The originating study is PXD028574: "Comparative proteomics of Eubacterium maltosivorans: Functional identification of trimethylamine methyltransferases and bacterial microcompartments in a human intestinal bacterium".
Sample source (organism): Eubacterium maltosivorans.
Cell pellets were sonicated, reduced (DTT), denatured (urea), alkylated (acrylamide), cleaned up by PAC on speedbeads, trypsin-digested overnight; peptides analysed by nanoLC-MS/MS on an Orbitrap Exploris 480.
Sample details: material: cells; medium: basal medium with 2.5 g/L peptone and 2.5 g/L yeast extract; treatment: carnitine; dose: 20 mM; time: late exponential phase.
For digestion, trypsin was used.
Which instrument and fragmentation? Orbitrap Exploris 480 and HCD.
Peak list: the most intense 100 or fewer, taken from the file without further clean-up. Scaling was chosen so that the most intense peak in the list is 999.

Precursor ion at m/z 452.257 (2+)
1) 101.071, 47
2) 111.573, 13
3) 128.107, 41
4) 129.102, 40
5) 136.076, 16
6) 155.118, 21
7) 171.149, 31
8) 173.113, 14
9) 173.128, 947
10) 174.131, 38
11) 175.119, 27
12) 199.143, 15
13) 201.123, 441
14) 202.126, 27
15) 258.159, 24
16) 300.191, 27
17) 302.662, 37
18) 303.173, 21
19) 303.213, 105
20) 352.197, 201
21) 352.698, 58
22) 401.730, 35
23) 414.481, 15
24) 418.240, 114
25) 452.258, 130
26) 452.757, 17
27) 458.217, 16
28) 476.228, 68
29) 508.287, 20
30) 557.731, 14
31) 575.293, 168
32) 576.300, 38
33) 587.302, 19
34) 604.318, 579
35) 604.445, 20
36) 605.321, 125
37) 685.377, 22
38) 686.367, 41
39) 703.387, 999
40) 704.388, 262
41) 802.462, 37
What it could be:
1. TVVWDRK (0.99)
Monoisotopic mass: 902.4974 Da
Matched intensity: 88%
Bonds covered: 5 of 6
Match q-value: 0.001
Organism: Eubacterium maltosivorans
Neutral mass: 902.499 Da
Residues whose order the peaks leave open: R6-K7
Peak labels: 129.102 -> y1-H2O, 171.149 -> VV-CO internal, 173.128 -> a2, 174.131 -> a2 13C, 199.143 -> VV internal, 201.123 -> b2, 202.126 -> b2 13C, 300.191 -> b3, 302.662 -> y4++, 303.213 -> y2, 352.197 -> y5++, 352.698 -> y5++ 13C, 401.730 -> y6++, 418.240 -> y3, 452.258 -> p++, 452.757 -> p++ 13C, 458.217 -> WDR internal, 604.318 -> y4, 605.321 -> y4 13C, 685.377 -> y5-H2O, 686.367 -> y5-NH3, 703.387 -> y5, 704.388 -> y5 13C, 802.462 -> y6